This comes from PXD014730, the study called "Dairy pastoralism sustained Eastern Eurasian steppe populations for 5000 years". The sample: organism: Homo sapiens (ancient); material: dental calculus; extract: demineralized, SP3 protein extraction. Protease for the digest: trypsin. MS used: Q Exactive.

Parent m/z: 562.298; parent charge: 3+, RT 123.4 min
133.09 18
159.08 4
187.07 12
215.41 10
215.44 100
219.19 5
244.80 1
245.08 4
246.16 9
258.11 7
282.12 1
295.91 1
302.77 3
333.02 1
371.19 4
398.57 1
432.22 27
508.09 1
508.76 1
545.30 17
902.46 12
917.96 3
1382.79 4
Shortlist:
1) DAAILDAIDELLGEAR: 0.90
Modified residues: none
Molecular formula: C72H121N19O27
Calculated mass: 1683.8679 Da
Explained intensity: 37%
Observed mass: 1683.872 Da
Residues the ladder does not order: D1-A2, L5-I8, D9-L11, G13-E14, A15-R16
Annotated peaks:
- 159.08: a_2
- 187.07: b_2
- 246.16: y_2
- 258.11: b_3
- 371.19: b_4
- 432.22: y_4
- 545.30: y_5
- 902.46: y_8